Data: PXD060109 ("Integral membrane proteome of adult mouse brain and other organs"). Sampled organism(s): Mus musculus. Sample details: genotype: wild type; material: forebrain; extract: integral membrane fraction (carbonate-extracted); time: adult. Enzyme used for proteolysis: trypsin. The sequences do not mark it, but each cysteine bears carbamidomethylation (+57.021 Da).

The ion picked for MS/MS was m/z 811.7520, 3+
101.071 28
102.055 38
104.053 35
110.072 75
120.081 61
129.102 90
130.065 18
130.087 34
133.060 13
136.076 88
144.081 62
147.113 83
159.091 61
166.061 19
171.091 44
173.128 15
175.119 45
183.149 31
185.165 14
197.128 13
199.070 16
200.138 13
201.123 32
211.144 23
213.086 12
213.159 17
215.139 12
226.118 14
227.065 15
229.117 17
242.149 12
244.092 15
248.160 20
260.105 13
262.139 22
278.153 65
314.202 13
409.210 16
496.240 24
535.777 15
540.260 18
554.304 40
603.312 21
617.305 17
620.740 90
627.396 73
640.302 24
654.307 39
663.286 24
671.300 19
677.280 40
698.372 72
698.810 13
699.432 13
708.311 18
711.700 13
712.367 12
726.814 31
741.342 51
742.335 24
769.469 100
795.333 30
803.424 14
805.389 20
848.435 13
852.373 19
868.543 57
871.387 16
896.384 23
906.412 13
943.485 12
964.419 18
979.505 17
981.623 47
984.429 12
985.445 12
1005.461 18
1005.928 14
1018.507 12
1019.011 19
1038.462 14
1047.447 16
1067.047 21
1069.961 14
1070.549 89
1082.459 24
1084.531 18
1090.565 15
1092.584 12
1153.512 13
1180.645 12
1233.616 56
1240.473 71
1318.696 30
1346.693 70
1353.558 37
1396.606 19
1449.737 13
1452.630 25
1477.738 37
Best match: TGSETHSDFYDIVLVAAPLNRK - 0.90
Explained intensity: 36%
Protein match: Prenylcysteine oxidase 1 (Pcyox1, Q9CQF9)
Stretches of unproven order: T1-D11, P18-R21
Annotation: y7 = 769.469; y1-H2O = 129.102; b11++ = 620.740; imm Y = 136.076; y1 = 147.113; imm H = 110.072; y5 = 627.396; b11 = 1240.473; imm F = 120.081; y8 = 868.543; y9 = 981.623; b12++ = 677.280; imm E = 102.055; b12 = 1353.558; y1-NH3 = 130.087; b13++ = 726.814; b13 = 1452.630; y5++ = 314.202; internal VAA = 242.149